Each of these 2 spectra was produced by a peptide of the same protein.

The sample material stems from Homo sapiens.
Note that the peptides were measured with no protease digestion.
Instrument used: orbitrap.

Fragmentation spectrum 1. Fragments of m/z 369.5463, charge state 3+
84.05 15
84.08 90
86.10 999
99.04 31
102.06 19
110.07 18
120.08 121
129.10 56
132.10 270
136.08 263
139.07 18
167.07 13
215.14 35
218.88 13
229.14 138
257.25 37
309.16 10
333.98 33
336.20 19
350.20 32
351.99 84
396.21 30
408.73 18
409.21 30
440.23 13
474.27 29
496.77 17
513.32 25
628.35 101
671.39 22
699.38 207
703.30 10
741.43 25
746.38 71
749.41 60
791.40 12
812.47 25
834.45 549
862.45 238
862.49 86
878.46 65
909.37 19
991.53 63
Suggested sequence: KRVEDAYIL
Conf.: 99%
Alternatives: none
Labelled peaks:
84.05 → E-H2O immonium
84.08 → K-NH3 immonium
86.10 → L/I immonium
102.06 → E immonium
132.10 → y1
136.08 → Y immonium
350.20 → b6 2+
513.32 → b4
628.35 → b5
671.39 → a6
699.38 → b6
834.45 → a7
862.45 → b7

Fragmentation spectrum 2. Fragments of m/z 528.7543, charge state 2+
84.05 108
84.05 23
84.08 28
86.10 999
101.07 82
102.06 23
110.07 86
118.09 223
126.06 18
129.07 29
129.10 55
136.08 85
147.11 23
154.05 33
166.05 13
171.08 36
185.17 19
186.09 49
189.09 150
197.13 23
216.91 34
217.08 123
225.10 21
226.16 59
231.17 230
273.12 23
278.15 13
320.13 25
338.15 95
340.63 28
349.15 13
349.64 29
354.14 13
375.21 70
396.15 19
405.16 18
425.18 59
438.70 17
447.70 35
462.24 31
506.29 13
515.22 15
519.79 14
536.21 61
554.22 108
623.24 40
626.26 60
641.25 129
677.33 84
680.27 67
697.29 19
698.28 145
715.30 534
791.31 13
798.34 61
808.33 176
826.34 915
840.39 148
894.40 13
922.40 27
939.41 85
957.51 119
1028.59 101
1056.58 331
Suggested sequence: AEHSESGQLV
Conf.: 99%
Alternatives: none
Labelled peaks:
84.05 → E-H2O immonium
86.10 → L/I immonium
101.07 → Q immonium
102.06 → E immonium
110.07 → H immonium
118.09 → y1
186.09 → internal-GQ
189.09 → internal-SE-CO
217.08 → internal-SE
225.10 → internal-HS
231.17 → y2
273.12 → internal-SGQ
320.13 → b3-H2O
338.15 → b3
340.63 → b7-H2O 2+
349.64 → b7 2+
354.14 → internal-EHS
405.16 → b8-NH3 2+
425.18 → b4
536.21 → b5-H2O
554.22 → b5
623.24 → b6-H2O
641.25 → b6
698.28 → b7
798.34 → a8
808.33 → b8-H2O
826.34 → b8
922.40 → b9-NH3
939.41 → b9

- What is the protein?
  T-complex protein 1 subunit zeta (CCT6A, P40227).

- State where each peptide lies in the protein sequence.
  KRVEDAYIL (223-231), AEHSESGQLV (468-477).

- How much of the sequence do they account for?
  Covered: 19 of 531 residues = 4%.